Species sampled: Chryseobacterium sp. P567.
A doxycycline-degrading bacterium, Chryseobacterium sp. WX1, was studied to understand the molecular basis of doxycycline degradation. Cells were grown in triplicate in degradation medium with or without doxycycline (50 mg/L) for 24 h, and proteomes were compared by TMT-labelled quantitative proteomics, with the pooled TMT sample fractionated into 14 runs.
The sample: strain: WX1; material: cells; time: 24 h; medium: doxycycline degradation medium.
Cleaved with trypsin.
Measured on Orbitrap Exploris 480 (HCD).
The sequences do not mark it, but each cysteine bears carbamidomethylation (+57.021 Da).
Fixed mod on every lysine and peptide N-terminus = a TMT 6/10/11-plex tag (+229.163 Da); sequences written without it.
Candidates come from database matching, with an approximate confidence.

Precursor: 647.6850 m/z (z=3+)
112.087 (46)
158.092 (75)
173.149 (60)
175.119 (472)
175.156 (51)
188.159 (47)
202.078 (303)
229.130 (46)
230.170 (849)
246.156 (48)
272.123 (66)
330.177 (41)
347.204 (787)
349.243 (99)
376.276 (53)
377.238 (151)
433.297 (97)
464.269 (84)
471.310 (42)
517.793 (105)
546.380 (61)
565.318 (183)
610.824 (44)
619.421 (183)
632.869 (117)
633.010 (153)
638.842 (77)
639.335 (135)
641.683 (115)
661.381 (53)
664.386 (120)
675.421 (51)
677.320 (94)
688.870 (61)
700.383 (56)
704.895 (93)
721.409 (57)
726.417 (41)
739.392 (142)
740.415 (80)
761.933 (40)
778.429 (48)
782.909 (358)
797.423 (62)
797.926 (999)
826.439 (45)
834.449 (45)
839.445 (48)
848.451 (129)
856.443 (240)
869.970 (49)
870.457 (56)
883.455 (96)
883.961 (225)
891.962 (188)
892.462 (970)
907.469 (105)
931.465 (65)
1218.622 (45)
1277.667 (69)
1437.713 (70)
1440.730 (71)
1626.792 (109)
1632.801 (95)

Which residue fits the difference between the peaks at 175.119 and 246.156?
A residue mass of 71.037, that of alanine (A), matches the observed gap of 71.037.

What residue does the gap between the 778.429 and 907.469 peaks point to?
The interval measures 129.040 and matches glutamate (E), residue mass 129.043.

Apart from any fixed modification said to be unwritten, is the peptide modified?
No, none.

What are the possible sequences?
FSTVGGEKGSADTAR (confident)

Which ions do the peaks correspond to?
y1 +R 175.119, y2 +A 246.156, y3 +T 347.204, y7 677.320, y8²⁺ +K 517.793, y10²⁺ +GE 610.824, y11 +G 1277.667, y11²⁺ 639.335, y12²⁺ +V 688.870, y13²⁺ +T 739.392, y14²⁺ +S 782.909, b1 +F 377.238, b2 +S 464.269, b3 +T 565.318, b4 +V 664.386, b5 +G 721.409, b6 +G 778.429, b7 +E 907.469, b8²⁺ +K 632.869, b9²⁺ +G 661.381, b10²⁺ +S 704.895, b11²⁺ +A 740.415, b12²⁺ +D 797.926, b13²⁺ +T 848.451, b14²⁺ +A 883.961, y1-NH3 158.092, y2-NH3 229.130, y3-NH3 330.177, b13-H2O²⁺ 839.445, a1 349.243, parent-H2O³⁺ 641.683, immonium R-NH3 112.087, intact tag 230.170

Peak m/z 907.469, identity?
m/z 907.469, ion b7, the first 7 residues (FSTVGGE), charge 1+.

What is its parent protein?
Catalase (EG352_13540, A0AAD0YX45, Chryseobacterium indologenes), residues 92 to 106 (other genes whose proteins hold it: 5).

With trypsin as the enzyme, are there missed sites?
The count is 1, after K8.